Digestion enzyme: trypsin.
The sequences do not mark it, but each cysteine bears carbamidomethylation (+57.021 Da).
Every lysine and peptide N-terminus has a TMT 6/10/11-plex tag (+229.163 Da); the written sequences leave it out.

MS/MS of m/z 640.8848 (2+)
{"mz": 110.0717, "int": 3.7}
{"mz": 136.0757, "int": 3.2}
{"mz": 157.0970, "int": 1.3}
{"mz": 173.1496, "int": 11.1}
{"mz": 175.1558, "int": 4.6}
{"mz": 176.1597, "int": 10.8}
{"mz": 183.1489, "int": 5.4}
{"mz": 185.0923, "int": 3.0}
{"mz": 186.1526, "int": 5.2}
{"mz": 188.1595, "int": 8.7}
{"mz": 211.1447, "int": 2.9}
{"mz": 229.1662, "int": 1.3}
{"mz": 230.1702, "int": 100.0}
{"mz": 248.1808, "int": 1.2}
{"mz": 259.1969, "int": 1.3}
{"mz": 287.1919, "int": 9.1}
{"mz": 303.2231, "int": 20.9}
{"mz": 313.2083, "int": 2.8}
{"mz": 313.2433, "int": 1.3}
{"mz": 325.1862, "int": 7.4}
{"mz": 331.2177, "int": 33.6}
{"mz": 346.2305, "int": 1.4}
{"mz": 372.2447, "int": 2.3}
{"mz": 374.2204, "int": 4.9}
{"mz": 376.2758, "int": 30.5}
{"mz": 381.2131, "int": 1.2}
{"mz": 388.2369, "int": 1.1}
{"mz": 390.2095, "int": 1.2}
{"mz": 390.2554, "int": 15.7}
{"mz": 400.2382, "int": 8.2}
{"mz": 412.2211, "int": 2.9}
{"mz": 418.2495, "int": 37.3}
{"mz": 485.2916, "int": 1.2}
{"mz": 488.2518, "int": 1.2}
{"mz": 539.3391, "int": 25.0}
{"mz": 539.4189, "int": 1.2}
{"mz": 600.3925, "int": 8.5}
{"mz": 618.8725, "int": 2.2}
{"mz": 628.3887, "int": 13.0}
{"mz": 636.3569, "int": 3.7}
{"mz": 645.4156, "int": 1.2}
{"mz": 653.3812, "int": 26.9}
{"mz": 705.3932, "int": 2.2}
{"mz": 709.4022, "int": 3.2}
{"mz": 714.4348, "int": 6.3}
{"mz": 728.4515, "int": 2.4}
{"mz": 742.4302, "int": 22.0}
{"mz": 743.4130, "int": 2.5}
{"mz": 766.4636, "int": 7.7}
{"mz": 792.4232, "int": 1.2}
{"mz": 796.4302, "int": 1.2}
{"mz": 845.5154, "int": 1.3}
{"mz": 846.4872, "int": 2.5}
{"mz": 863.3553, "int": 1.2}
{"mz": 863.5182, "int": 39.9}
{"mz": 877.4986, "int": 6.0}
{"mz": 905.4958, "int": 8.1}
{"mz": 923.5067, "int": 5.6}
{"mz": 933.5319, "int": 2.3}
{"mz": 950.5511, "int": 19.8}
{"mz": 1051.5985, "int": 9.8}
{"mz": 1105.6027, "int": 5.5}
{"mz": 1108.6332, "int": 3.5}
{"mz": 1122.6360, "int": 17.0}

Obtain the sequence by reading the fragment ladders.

The precursor is at m/z 640.8848, its charge is 2+, and its neutral mass is 1279.755 Da.

From the C-terminus, the y series, with water plus one proton (19.018) as its origin:
y1 376.2758: +357.2580 = K(+229.16)
y2 539.3391: +163.0633 = Y
y3 653.3812: +114.0421 = N
y4 766.4636: +113.0824 = L/I
y5 863.5182: +97.0546 = P
y6 950.5511: +87.0329 = S
Delta mass, final y ion to intact peptide (MH+): 330.21 = T with the terminal +229.16

b ladder from the N-terminus, baseline proton = 1.007:
b1 331.2177: +330.2104 = T with the terminal +229.16
b2 418.2495: +87.0318 = S
b4 628.3887: +210.1392 = a gap consistent with L/I + P
b5 742.4302: +114.0415 = N
b6 905.4958: +163.0656 = Y
MH+ - H2O - last b ion: 357.26 = K(+229.16)

The peptide matched here is TSPLNYK; its mass is calculated as 1279.754 Da. Caveat: nothing in these steps tells L from I.

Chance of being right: 0.99
Interpreted peaks:
| m/z | ion |
|---|---|
| 230.17 | intact tag |
| 863.52 | y5 |
| 418.25 | b2 |
| 331.22 | b1 |
| 376.28 | y1 |
| 653.38 | y3 |
| 539.34 | y2 |
| 742.43 | b5 |
| 303.22 | a1 |
| 950.55 | y6 |
| 390.26 | a2 |
| 628.39 | b4 |
| 600.39 | a4 |
| 400.24 | b2-H2O |
| 905.50 | b6 |
| 766.46 | y4 |
| 325.19 | internal PLN |
| 714.43 | a5 |
| 877.50 | a6 |
| 183.15 | internal PL-CO |
| 636.36 | y3-NH3 |
| 136.08 | immonium Y |
| 185.09 | internal SP |
| 412.22 | internal SPLN |
| 211.14 | internal PL |
| 846.49 | y5-NH3 |
| 933.53 | y6-NH3 |
| 157.10 | internal SP-CO |
| 488.25 | internal PLNY |